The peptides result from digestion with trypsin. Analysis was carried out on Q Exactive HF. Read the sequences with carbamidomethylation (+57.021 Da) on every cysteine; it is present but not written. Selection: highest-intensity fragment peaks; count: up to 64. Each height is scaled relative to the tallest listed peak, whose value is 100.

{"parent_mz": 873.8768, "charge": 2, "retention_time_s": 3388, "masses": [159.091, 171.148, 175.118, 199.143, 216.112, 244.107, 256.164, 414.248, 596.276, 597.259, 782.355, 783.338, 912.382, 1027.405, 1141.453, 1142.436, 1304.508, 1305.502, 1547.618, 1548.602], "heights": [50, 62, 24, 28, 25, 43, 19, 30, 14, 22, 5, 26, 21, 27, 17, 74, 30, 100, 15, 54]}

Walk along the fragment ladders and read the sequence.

Charge 2+ and m/z 873.8768 put the neutral mass of the precursor at 1745.739 Da.

y series | from C-terminus | start H2O + H+ (19.018):
y1 175.118: +156.100 = R
y? 597.259: +422.141 = residues not identified by this step
y? 783.338: +186.079 = W
y? 912.382: +129.044 = E
y? 1027.405: +115.023 = maybe D
y? 1142.436: +115.031 = D
y? 1305.502: +163.066 = Y
y? 1548.602: +243.100 = perhaps D + Q, or E + N, or G + W (order unknown)
Final y -> MH+: 198.14 = maybe V + V

Reading from the N-terminal end, the b series starts at a proton (1.007):
b2 199.143: +198.136 = maybe V + V
b3 256.164: +57.021 = G

The complement of y 1305.502 lies 186.09 from b 256.164: W

These steps get as far as {198.136}GWYD{115.023}EW{422.141}R, leaving the gaps open.

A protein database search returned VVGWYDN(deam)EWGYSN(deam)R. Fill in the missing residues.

198.136: VV, 198.137 by calculation
115.023: N(deam), 115.027 by calculation
422.141: GYSN(deam), 422.144 by calculation
The whole peptide comes to 1745.732 Da, against 1745.739 measured.

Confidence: 99%
Peak assignments: y1 (175.118), y5 (597.259), y6 (783.338), y7 (912.382), y8 (1027.405), y9 (1142.436), y10 (1305.502), y12 (1548.602), b2 (199.143), b3 (256.164), a2 (171.148), int. GW-CO (216.112), int. GW (244.107), W immonium (159.091)